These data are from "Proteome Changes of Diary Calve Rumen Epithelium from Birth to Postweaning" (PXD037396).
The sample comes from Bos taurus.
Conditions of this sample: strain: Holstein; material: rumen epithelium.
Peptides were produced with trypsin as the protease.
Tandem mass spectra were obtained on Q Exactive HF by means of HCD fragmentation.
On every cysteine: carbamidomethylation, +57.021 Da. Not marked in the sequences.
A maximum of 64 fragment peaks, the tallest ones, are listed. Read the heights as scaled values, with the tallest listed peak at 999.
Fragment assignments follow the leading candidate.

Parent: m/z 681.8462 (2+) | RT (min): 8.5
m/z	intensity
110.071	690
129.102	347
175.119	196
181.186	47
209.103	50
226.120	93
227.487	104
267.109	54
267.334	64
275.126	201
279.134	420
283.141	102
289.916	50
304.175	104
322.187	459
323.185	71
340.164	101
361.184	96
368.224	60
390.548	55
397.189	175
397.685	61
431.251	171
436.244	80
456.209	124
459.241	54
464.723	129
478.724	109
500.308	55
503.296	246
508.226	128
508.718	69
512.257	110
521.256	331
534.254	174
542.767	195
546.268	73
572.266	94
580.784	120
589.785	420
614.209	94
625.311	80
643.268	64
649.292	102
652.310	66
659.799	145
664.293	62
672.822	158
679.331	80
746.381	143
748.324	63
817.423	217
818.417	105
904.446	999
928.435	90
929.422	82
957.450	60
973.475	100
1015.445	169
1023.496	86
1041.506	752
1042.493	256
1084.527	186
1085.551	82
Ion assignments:
904.446 → y9
1041.506 → y10
110.071 → Imm-H
322.187 → b3
589.785 → y11^2
521.256 → y10^2
503.296 → y5
817.423 → y8
275.126 → internal HH
175.119 → y1
542.767 → b11-NH3^2
1084.527 → b11-NH3
431.251 → a4
746.381 → y7
580.784 → y11-H2O^2
512.257 → y10-H2O^2
478.724 → b9-NH3^2
304.175 → b3-H2O
973.475 → b9
1023.496 → y10-H2O
625.311 → y12^2
546.268 → b5
459.241 → b4
209.103 → internal AH
Matches:
1) LAHHSAQDLAGSR (prob. 99%)
Mods: none
Precursor mass error: -1.6 ppm
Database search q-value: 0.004
Protein: Hydroxymethylglutaryl-CoA synthase, mitochondrial (HMGCS2, Q2KIE6)
Taxon: Bos taurus